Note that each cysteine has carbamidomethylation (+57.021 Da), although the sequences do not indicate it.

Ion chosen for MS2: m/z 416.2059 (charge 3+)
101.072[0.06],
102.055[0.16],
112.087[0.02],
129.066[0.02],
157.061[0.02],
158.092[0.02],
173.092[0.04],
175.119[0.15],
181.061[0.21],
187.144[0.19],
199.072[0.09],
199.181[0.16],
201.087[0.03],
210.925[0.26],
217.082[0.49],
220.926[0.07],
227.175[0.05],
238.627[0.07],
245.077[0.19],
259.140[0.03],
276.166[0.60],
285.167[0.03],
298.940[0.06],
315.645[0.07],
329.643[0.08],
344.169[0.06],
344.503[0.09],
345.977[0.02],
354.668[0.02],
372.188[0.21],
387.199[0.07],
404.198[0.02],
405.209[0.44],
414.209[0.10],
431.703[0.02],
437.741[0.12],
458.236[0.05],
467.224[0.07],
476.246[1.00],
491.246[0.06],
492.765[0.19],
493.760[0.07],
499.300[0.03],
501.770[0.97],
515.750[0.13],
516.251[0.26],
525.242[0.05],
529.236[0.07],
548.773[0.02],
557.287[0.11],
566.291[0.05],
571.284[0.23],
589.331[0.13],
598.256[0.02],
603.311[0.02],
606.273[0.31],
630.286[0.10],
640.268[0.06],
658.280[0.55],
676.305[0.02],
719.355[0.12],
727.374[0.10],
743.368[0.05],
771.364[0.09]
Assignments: y1 +R (175.119), y2 +T (276.166), y3 +E (405.209), y4 +A (476.246), y4++ (238.627), y5 +I (589.331), y7++ +RE (437.741), y8++ +Q (501.770), y9++ +E (566.291), b2 +DE (245.077), b4 +QR (529.236), b5 +E (658.280), b5++ (329.643), b6 +I (771.364), y1-NH3 (158.092), y2-NH3 (259.140), y3-H2O (387.199), y4-H2O (458.236), y8-H2O++ (492.765), y9-H2O++ (557.287), b5-H2O (640.268), a2 (217.082), a5 (630.286), a6 (743.368), internal-AE-CO (173.092), internal-AE (201.087), internal-QR (285.167), internal-EQR (414.209), imm(Q) (101.072), imm(E) (102.055), imm(R-NH3) (112.087)
Call: DEQREIAETR (confidence 99%)
Formula: C49H83N17O21
Error: +0.7 ppm
Organism: Homo sapiens
Neutral mass: 1245.596 Da
Residues whose order the peaks leave open: none

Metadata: The sample was sourced from Homo sapiens. Sample details: strain: U2OS; material: cells; method: Q Exactive HF; fraction: F0. The peptides come from proteins digested with trypsin. The method of fragmentation was HCD.